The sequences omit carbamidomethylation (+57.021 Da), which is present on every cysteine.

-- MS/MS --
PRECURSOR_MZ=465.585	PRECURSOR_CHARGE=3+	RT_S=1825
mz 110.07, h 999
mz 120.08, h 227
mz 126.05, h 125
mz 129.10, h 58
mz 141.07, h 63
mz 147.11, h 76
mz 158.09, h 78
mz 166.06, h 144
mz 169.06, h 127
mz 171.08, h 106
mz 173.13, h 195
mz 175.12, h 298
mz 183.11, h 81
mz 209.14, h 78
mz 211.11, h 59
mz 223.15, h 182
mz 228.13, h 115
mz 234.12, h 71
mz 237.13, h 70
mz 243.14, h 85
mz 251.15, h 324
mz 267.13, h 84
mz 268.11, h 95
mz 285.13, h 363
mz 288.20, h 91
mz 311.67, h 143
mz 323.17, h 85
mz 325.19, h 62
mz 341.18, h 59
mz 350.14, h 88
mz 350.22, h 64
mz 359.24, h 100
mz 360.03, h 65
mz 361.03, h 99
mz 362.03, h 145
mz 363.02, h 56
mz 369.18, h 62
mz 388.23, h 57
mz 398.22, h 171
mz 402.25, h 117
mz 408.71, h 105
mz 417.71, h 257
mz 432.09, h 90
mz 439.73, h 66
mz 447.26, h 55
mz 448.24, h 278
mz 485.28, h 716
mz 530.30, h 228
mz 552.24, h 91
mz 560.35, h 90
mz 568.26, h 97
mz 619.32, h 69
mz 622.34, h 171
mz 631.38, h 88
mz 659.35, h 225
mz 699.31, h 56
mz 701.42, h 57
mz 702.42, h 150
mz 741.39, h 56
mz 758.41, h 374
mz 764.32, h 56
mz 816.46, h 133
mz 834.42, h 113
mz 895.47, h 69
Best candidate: EGSLLHVEGNALR 99%
Mods: none
Intensity explained: 34%
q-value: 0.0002
Neutral mass: 1393.733 Da
Stretches of unproven order: E1-L5, G9-N10
Matched peaks: immonium H 110.07, y7 758.41, y1 175.12, y8^2 448.24, y5 530.30, y6 659.35, b2-18 169.06, y3 359.24, y2 288.20, y1-17 158.09, b6-18 619.32, y8 895.47, y8-17^2 439.73, internal-LHV 350.22, y7-17 741.39

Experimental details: Enzyme used for proteolysis: trypsin. Tandem mass spectra were obtained on Q Exactive by means of HCD fragmentation.